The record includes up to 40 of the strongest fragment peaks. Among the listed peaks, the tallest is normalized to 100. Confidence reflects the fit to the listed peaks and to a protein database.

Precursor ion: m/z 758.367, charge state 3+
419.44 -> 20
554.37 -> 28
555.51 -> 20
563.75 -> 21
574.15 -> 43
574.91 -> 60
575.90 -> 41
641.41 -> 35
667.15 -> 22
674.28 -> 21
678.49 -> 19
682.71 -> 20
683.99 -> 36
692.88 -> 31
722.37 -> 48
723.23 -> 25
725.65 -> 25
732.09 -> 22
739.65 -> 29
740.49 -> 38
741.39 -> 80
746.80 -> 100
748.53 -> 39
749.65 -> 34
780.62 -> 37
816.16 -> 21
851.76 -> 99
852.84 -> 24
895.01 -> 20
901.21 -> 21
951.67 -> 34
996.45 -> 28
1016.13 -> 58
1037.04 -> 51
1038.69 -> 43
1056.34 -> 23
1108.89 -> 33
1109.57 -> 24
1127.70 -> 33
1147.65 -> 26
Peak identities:
748.53 y6
574.15 y10^2+
780.62 y13^2+ +HQ[+0.9840]F
816.16 y14^2+ +A
851.76 y15^2+ +A
901.21 y16^2+ +V
951.67 y17^2+ +T
1016.13 y18^2+ +E
1127.70 b10
554.37 b5-H2O
1109.57 b10-H2O
What it could be:
1. ELETVAAHQ[+0.9840]FPDVSFSMVHK (prob. 30%)
2. another sequence or form (prob. 70%)
Precursor neutral mass: 2272.079 Da

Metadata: The sample derives from Mus musculus. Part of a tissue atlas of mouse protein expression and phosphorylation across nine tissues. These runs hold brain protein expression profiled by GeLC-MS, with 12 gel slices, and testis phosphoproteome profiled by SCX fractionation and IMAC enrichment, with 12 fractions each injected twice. Sample details: run type: fraction series; material: brain; extract: whole proteome, in-gel tryptic digest; fraction: 7. The peptides come from proteins digested with trypsin. The measurements used LTQ Orbitrap as the mass spectrometer and CID for fragmentation. Low-resolution MS/MS; allow 0.5 m/z on fragment masses.